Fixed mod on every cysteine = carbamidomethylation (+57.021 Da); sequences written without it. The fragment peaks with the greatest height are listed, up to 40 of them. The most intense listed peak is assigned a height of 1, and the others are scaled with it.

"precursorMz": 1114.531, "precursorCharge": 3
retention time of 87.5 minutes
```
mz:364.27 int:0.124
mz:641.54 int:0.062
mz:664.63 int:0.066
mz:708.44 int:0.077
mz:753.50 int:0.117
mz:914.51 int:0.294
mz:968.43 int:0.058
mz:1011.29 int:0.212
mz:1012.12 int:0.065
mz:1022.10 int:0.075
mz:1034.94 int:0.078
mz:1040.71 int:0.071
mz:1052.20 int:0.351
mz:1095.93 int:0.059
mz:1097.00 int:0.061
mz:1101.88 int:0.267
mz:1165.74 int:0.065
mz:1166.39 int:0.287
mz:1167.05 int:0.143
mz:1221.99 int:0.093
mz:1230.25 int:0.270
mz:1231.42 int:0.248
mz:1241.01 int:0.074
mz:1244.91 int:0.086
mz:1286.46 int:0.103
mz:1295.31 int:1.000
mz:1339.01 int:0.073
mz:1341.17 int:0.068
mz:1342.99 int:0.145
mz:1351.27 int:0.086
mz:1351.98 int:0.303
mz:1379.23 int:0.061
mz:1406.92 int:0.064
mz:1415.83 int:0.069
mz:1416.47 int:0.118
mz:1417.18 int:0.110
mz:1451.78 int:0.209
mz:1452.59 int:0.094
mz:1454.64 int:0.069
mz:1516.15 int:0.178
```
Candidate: FYEAELEELDFQGATEESRQ[Deamidated]HINTWVAK (0.15); FYEAELEELDFQGATEESRQHIN[Deamidated]TWVAK (0.15); FYEAELEELDFQGATEESR[Deamidated]QHINTWVAK (0.05)
Ion assignments, taking the likeliest candidate: 968.43 y8 | 914.51 y16(2+) | 1052.20 y18(2+) | 1166.39 y20(2+) | 1295.31 y22(2+) | 1351.98 y23(2+) | 1416.47 y24(2+) | 1516.15 y26(2+) | 753.50 b6 | 1011.29 b8 or y26(3+) | 1221.99 y21-H2O(2+) or y21-NH3(2+) | 1286.46 y22-H2O(2+) or y22-NH3(2+) | 1342.99 y23-H2O(2+) or y23-NH3(2+) | 1451.78 y25(2+) or y12-H2O

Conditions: The sample material stems from Mus musculus. Digestion was done with trypsin. Instrument: LTQ Orbitrap Elite; fragmentation: CID. MS2 resolution: low (0.5 m/z tolerance).